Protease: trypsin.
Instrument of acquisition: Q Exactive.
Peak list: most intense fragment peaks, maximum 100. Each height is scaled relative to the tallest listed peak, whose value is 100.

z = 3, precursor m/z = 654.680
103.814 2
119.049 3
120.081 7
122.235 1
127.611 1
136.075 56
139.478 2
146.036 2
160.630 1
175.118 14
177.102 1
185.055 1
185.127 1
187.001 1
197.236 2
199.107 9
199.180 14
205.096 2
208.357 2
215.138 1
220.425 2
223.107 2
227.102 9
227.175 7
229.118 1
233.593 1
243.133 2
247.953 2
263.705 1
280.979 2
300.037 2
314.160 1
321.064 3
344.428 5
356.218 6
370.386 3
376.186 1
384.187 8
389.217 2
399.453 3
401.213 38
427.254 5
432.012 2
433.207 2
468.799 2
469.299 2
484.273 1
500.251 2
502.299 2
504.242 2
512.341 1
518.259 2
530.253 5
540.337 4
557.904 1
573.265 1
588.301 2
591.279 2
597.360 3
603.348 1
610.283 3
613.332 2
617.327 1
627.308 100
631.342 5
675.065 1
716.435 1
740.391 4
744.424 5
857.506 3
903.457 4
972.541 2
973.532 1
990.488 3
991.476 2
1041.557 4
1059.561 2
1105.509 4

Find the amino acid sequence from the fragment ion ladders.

With a charge of 3+, the precursor at m/z 654.680 amounts to 1961.018 Da as a neutral molecule.

From a start of water plus a proton (19.018), the y ions read from the C-terminal end:
y1 175.118: +156.100 = R
y3 401.213: +226.095 = a gap that could be E + P
y4 530.253: +129.040 = E
y5 627.308: +97.055 = P
y6 740.391: +113.083 = L/I
y7 903.457: +163.066 = Y
y8 990.488: +87.031 = S
y9 1105.509: +115.021 = D
Remaining mass between the last y ion and MH+: 856.52 = unidentified residues

b ions read from the N-terminal end; the starting point is a proton (1.007):
b2 227.175: +226.168 = tentatively L/I + L/I
b3 356.218: +129.043 = E
b4 469.299: +113.081 = L/I
b5 540.337: +71.038 = A
b6 597.360: +57.023 = G
b7 744.424: +147.064 = F
b8 857.506: +113.082 = L/I
b9 972.541: +115.035 = D
b10 1059.561: +87.020 = S

These singly charged ions give only part of the sequence: [226.168]ELAGFLDSYLPE[226.095]R. I and L are not distinguished.

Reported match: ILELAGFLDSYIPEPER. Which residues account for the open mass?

226.168 = IL (calculated 226.168)
226.095 = PE (calculated 226.095)
Its calculated mass is 1961.015 Da, and the precursor gives 1961.018.

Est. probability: 0.99
Ions assigned: imm. F 120.081, imm. Y 136.075, y1 175.118, int GF-CO 177.102, int LA 185.127, int PE-CO 199.107, a2 199.180, int GF 205.096, int LE-CO 215.138, int PE 227.102, b2 227.175, int LD 229.118, int LE 243.133, y5++ 314.160, b3 356.218, int FLD 376.186, y3-NH3 384.187, int LAGF 389.217, y3 401.213, int LELA 427.254, int GFLD 433.207, b4 469.299, a5 512.341, y4 530.253, b5 540.337, b6 597.360, y5-NH3 610.283, y5 627.308, a7 716.435, y6 740.391, b7 744.424, b8 857.506, y7 903.457, b9 972.541, y8 990.488, b10-H2O 1041.557, b10 1059.561, y9 1105.509